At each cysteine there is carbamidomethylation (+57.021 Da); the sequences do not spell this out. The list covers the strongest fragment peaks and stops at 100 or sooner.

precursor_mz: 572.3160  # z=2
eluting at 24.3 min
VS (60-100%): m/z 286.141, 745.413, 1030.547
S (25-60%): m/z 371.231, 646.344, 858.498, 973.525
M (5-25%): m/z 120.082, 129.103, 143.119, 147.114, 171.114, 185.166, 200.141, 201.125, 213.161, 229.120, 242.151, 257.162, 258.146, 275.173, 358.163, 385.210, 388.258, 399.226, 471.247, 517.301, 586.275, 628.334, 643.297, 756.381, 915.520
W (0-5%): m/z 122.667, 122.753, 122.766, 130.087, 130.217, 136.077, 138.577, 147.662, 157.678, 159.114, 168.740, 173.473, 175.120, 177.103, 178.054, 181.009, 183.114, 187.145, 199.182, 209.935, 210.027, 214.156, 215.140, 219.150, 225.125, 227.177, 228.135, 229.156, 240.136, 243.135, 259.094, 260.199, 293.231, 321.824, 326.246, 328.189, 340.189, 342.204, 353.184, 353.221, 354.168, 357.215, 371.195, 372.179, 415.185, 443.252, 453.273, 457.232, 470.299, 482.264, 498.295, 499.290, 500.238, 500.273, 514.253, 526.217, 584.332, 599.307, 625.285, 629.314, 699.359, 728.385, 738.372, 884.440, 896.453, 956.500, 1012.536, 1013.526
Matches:
#1 IGDIVEELQK	0.99
Modifications: none | Precursor error: -0.7 ppm | Matched intensity: 84% | Bonds covered: 9 of 9 | From protein: Chromosome partition protein Smc (smc, Q1PZG8) | Organism: Kuenenia stuttgartiensis | Stretches of unproven order: none
Peak labels:
ion	m/z
y1-H2O	129.103
y1-NH3	130.087
a2	143.119
y1	147.114
b2	171.114
internal-IV-CO	185.166
internal-DI-CO	201.125
internal-IV	213.161
internal-LQ-CO	214.156
internal-EL-CO	215.140
internal-EL-H2O	225.125
internal-DI	229.120
internal-LQ	242.151
internal-EL	243.135
y2-H2O	257.162
a3	258.146
internal-EE	259.094
y2	275.173
b3	286.141
internal-DIV	328.189
internal-IVE	342.204
internal-ELQ-H2O	353.184
internal-EEL-H2O	354.168
internal-VEE	358.163
internal-ELQ	371.195
y3-NH3	371.231
internal-EEL	372.179
internal-GDIV	385.210
y3	388.258
b4	399.226
internal-DIVE	457.232
a5	470.299
internal-IVEE	471.247
b5	498.295
y4-H2O	499.290
internal-EELQ	500.238
y4-NH3	500.273
y4	517.301
y5-H2O	628.334
y5-NH3	629.314
y5	646.344
y6-NH3	728.385
b7-H2O	738.372
y6	745.413
b7	756.381
y7	858.498
y8-NH3	956.500
y8	973.525
y9-H2O	1012.536
y9-NH3	1013.526
y9	1030.547

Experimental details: Taxonomy: Candidatus Kuenenia stuttgartensis. Sample details: run type: fraction series; strain: CSTR1; material: cell extract; extract: size exclusion fraction F4 (0.5 mL); fraction: F4. The proteins had been digested by trypsin. Mass spectrometer Orbitrap Fusion, fragmentation HCD.